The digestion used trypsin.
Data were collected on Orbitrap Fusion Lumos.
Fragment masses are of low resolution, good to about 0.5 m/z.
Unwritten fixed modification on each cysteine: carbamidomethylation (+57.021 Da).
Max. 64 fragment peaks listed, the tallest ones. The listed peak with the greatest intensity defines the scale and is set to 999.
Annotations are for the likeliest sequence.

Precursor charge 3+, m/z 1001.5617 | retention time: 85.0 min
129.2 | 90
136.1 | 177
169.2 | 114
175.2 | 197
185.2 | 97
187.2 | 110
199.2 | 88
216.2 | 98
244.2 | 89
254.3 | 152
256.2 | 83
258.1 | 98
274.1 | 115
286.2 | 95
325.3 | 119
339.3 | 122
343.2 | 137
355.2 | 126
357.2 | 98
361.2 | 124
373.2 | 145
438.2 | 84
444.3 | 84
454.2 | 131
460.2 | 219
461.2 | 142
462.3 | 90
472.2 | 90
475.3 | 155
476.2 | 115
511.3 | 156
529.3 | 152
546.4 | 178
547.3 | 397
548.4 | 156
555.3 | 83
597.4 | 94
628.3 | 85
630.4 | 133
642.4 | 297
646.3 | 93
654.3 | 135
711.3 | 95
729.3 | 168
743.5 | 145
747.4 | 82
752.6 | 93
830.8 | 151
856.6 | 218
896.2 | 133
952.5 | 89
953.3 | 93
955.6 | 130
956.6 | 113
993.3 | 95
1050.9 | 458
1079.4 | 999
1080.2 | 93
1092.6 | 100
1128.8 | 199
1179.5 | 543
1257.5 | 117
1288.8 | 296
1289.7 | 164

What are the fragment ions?
m/z 169.2: b2-18
m/z 175.2: y1
m/z 187.2: b2
m/z 256.2: b3-18 or y2-18
m/z 274.1: b3 or y2
m/z 343.2: b4-18 or y3-18
m/z 361.2: b4 or y3
m/z 472.2: b5-18
m/z 529.3: b6-18
m/z 547.3: b6
m/z 548.4: b6 isotope
m/z 628.3: b7-18
m/z 642.4: y6
m/z 743.5: y7
m/z 747.4: b8
m/z 752.6: y14^2
m/z 830.8: y16^2
m/z 856.6: y8
m/z 896.2: y17^2
m/z 952.5: y18^2
m/z 955.6: y9
m/z 1050.9: y20^2
m/z 1079.4: y21^2
m/z 1092.6: y10
m/z 1128.8: y22^2
m/z 1179.5: y23^2
m/z 1257.5: y25^2
m/z 1288.8: y12
m/z 1289.7: y12 isotope

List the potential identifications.
VSSSEGVTVGPVLMGVSKPVHVLTPIASVR
Estimated confidence: good

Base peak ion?
m/z 1079.4 represents y21^2, namely the last 21 residues (GPVLMGVSKPVHVLTPIASVR), charge 2+.

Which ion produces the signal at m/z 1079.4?
That peak, m/z 1079.4, is y21^2: the last 21 residues (GPVLMGVSKPVHVLTPIASVR), charge 2+.

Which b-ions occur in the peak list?
b2, b6 and b8.